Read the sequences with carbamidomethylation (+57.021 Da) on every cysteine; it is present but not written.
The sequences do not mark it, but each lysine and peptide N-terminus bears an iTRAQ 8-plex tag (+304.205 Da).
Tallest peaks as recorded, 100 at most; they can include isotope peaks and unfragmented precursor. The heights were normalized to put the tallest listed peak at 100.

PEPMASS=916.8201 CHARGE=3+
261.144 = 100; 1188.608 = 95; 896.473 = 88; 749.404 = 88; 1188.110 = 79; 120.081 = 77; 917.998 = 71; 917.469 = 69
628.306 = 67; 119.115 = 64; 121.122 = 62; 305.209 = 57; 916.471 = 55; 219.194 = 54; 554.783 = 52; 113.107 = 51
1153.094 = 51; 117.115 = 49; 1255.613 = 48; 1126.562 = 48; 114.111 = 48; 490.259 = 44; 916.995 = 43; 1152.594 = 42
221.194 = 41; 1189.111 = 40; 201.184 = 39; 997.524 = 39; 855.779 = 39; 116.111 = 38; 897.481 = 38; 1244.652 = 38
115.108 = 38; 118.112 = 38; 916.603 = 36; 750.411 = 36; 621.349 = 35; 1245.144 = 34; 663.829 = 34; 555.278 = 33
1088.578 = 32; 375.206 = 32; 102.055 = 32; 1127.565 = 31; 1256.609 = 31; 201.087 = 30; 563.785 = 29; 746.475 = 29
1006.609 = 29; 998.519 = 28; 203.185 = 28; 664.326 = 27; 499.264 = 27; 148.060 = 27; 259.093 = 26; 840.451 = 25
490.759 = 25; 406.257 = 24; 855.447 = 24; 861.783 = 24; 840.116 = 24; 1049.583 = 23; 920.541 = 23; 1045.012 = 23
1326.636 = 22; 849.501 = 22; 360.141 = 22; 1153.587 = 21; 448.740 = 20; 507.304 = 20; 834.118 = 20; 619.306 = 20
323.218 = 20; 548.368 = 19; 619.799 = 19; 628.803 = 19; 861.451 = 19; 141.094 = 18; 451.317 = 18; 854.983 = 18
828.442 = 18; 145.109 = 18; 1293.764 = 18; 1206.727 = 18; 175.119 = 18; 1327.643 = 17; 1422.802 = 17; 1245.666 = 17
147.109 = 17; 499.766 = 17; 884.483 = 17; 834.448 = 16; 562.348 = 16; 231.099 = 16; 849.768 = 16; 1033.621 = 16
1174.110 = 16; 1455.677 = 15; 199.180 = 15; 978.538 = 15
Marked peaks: 148.060 [y1 +E], 261.144 [y2 +L], 1006.609 [y6], 1206.727 [y8 +SL], 1293.764 [y9 +S], 1422.802 [y10 +E], 406.257 [b1 +T], 507.304 [b2 +T], 621.349 [b3 +N], 749.404 [b4 +Q], 896.473 [b5 +F], 997.524 [b6 +T], 1126.562 [b7 +E], 1255.613 [b8 +E], 1326.636 [b9 +A], 1455.677 [b10 +E], 1152.594 [b15²⁺], 1188.110 [b16²⁺ +A], 1244.652 [b17²⁺ +I], 360.141 [int(TEE)], 102.055 [imm E], 305.209 [cleaved tag], 113.107 [reporter ion], 114.111 [reporter ion], 115.108 [reporter ion], 116.111 [reporter ion], 117.115 [reporter ion], 118.112 [reporter ion], 119.115 [reporter ion], 121.122 [reporter ion], 750.411 [b4 isotope], 897.481 [b5 isotope], 998.519 [b6 isotope], 1127.565 [b7 isotope], 1153.094 [b15²⁺ isotope], 1153.587 [b15²⁺ 2nd isotope], 1188.608 [b16²⁺ isotope], 1189.111 [b16²⁺ 2nd isotope], 1245.144 [b17²⁺ isotope], 1256.609 [b8 isotope], 1327.643 [b9 isotope]
Possible peptides:
* TTNQFTEEAESSLKEAILE, probability 0.99
Formula: C105[13C]14H194N28[15N]2O43
Calculated mass: 2747.4326 Da
Precursor error: +2.1 ppm
Explained intensity: 50%
Cleavages seen: 16 of 18
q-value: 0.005
Protein match: ATP synthase subunit alpha, chloroplastic (atpA, A0T0F1)
Location: 478-496

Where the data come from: The specimen is from Phaeodactylum tricornutum. The proteins underwent trypsin digestion. Mass spectrometer used: LTQ Orbitrap Velos.